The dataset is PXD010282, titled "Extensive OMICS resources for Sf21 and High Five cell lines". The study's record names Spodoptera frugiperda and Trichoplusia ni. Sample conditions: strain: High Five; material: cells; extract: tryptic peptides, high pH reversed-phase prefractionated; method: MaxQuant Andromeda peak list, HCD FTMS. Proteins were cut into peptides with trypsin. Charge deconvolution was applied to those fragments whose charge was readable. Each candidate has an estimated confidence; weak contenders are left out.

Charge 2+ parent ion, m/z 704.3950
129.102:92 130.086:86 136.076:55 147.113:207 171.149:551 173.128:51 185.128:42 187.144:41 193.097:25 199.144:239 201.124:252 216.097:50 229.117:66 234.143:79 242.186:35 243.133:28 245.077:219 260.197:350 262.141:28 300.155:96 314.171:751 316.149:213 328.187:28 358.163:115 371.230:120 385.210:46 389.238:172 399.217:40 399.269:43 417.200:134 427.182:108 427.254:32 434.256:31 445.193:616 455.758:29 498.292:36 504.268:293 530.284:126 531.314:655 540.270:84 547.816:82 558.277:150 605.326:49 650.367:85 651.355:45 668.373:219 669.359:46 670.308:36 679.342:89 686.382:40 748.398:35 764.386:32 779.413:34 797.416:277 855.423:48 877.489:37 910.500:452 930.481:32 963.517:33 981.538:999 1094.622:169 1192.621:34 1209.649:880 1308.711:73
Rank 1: VVDIALEHPSISK
Estimated confidence: 99%
Molecular formula: C63H106N16O20 | Mass error: -1.1 ppm | Bond coverage: 10 of 12 | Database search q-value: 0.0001 | Observed mass: 1406.775 Da
Fragment matches: 981.538 (y9), 1209.649 (y11), 314.171 (b3), 531.314 (y5), 171.149 (a2), 910.500 (y8), 797.416 (y7), 201.124 (int SI), 199.144 (b2), 668.373 (y6), 147.113 (y1), 1094.622 (y10), 300.155 (int DIA), 129.102 (y1-H2O), 130.086 (y1-NH3), 650.367 (y6-H2O), 547.816 (y10^2), 234.143 (y2), 1308.711 (y12), 229.117 (int DI), 173.128 (int SI-CO), 605.326 (y11^2), 385.210 (int PSIS), 185.128 (int IA), 498.292 (b5), 779.413 (y7-H2O), 1192.621 (y11-NH3), 427.254 (b4), 455.758 (y8^2), 243.133 (int LE), 328.187 (int VDI)